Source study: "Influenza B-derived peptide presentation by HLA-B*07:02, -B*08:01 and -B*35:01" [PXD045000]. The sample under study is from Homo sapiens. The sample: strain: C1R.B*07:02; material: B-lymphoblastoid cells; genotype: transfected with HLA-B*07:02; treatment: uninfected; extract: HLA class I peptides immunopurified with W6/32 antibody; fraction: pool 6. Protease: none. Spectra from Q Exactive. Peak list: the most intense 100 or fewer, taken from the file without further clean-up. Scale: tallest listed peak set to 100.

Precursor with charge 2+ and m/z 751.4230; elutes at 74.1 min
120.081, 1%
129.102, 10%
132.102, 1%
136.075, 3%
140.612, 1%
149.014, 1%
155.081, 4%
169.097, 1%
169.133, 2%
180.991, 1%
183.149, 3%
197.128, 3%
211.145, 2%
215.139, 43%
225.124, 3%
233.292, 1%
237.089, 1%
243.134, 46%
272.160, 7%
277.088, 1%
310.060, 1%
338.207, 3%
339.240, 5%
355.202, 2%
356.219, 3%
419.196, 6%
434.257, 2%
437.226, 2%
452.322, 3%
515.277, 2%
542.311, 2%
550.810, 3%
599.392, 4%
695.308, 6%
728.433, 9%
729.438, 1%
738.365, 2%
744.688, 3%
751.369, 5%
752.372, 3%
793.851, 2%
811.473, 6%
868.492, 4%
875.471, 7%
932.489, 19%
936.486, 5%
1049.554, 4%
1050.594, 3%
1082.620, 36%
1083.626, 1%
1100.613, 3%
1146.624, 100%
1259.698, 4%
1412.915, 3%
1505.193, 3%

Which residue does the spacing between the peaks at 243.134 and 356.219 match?
Gap of 113.085 observed, consistent with residue mass 113.084 for leucine or isoleucine (L/I).

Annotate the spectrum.
215.14: y2 +PV | 272.16: y3 +G | 419.20: y4 +M[Oxidation] | 695.31: y6 +FE | 936.49: y8 +KI | 1146.62: y10 +PL | 1259.70: y11 +I | 243.13: b2 +EL | 356.22: b3 +I | 197.13: y2-H2O | 1082.62: y10-CH4SO | 225.12: b2-H2O | 338.21: b3-H2O | 155.08: int(GP) | 183.15: int(IP-CO) | 211.15: int(IP) | 339.24: int(PLK) | 452.32: int(IPLK) | 599.39: int(PLKIF) | 728.43: int(PLKIFE) | 120.08: F immonium | 729.44: int(PLKIFE) M+1 | 1083.63: y10-CH4SO M+1

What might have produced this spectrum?
#1 ELIPLKIFEM[Oxidation]GPV, 99%